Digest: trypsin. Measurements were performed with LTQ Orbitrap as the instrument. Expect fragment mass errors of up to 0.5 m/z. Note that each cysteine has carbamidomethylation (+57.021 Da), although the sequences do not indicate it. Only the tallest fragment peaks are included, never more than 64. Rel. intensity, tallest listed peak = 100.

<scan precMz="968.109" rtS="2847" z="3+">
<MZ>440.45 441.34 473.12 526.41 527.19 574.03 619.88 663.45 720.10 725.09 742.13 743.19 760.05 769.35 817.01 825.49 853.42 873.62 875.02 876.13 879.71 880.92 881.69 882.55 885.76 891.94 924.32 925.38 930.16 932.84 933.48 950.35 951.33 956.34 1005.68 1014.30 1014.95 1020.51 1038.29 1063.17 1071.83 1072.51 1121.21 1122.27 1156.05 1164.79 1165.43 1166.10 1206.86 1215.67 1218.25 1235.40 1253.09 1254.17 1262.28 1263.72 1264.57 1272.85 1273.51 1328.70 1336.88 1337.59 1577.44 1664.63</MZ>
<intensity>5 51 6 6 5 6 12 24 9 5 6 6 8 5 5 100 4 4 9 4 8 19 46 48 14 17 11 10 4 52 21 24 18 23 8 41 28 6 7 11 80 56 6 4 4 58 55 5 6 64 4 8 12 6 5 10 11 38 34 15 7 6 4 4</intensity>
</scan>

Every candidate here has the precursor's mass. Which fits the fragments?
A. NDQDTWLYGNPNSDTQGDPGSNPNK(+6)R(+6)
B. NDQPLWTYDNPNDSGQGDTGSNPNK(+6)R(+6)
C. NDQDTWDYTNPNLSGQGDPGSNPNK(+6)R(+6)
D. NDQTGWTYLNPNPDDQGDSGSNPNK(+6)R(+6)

It's C: NDQDTWDYTNPNLSGQGDPGSNPNK(+6)R(+6). b and y ions with a match: 15 for A, 4 for B, 24 for C and 3 for D.

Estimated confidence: secure
Ion assignments: 441.34 (y8²⁺); 473.12 (b4); 526.41 (y4); 574.03 (b5); 619.88 (y12²⁺); 663.45 (y13²⁺); 720.10 (y14²⁺); 742.13 (b6-H2O); 825.49 (y16²⁺); 873.62 (y17-H2O²⁺); 881.69 (y8); 882.55 (y17²⁺); 891.94 (y24³⁺); 930.16 (y25³⁺); 932.84 (y18²⁺); 1005.68 (y19-H2O²⁺); 1014.30 (y19²⁺); 1020.51 (b8-H2O); 1038.29 (b8); 1063.17 (y20-H2O²⁺); 1071.83 (y20²⁺); 1156.05 (y21-H2O²⁺); 1164.79 (y21²⁺); 1215.67 (y22²⁺); 1235.40 (b10-H2O); 1264.57 (y23-NH3²⁺ or y23-H2O²⁺); 1272.85 (y23²⁺); 1664.63 (b14)